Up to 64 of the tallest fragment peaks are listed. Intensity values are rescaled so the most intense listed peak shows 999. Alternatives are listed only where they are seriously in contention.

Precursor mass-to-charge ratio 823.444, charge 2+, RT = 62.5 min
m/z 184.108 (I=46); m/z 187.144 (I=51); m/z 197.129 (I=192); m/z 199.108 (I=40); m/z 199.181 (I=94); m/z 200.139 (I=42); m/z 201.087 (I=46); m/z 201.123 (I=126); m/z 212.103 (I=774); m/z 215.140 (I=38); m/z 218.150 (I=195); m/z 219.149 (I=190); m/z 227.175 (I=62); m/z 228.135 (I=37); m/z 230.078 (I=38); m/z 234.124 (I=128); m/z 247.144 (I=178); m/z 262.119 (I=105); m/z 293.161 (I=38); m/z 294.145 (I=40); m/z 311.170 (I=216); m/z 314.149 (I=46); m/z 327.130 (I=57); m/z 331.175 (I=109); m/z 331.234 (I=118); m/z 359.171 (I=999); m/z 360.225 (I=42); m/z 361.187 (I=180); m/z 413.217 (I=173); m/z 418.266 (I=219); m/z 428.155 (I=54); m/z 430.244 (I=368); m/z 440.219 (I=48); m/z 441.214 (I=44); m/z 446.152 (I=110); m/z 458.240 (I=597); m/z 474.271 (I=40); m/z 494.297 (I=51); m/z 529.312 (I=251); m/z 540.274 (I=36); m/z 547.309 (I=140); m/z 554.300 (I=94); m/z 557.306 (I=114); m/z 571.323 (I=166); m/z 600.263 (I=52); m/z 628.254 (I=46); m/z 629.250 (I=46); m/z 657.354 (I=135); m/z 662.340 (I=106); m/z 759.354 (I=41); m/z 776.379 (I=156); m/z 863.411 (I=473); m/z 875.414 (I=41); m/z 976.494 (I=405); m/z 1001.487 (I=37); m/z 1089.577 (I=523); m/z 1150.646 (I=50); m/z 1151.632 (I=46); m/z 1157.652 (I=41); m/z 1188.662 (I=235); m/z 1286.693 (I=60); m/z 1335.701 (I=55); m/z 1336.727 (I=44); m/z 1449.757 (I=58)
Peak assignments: 218.150 -> y2 +AK | 331.234 -> y3 +L | 418.266 -> y4 +S | 547.309 -> y5 +E | 662.340 -> y6 +D | 776.379 -> y7 +N | 863.411 -> y8 +S | 976.494 -> y9 +L | 1089.577 -> y10 +L | 1449.757 -> y13 +NFV | 197.129 -> b2 +VP | 311.170 -> b3 +N | 458.240 -> b4 +F | 557.306 -> b5 +V | 200.139 -> y2-H2O | 201.123 -> y2-NH3 | 759.354 -> y7-NH3 | 293.161 -> b3-H2O | 294.145 -> b3-NH3 | 441.214 -> b4-NH3 | 430.244 -> a4 | 529.312 -> a5 | 184.108 -> internal PN-CO | 199.181 -> internal LL-CO | 212.103 -> internal PN | 219.149 -> internal FV-CO | 227.175 -> internal LL | 230.078 -> internal ND | 234.124 -> internal NF-CO | 247.144 -> internal FV | 262.119 -> internal NF | 359.171 -> internal PNF | 360.225 -> internal FVL | 361.187 -> internal NFV | 446.152 -> internal SNDE | 474.271 -> internal NFVL | 571.323 -> internal PNFVL
Sequences that fit: {"VPNFVLLSNDESLAK": "99%"}
Modified residues: none | Calculated mass: 1644.8723 Da | Share of listed intensity explained: 81% | Backbone bonds with an ion: 12 of 14 | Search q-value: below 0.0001 | Species: Leishmania mexicana | Order not fixed by the main ion series: V1-P2, A14-K15

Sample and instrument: Organism of origin: Leishmania mexicana MHOM/GT/2001/U1103. Conditions of this sample: strain: MHOM/GT/2001/U1103 Cas9 T7; material: flagellar skeletons (axonemes) of promastigotes; genotype: parental (Cas9 T7); extract: detergent- and salt-insoluble flagellar skeleton fraction. The protein sample was treated with trypsin for digestion. Instrument and fragmentation method: Q Exactive, HCD.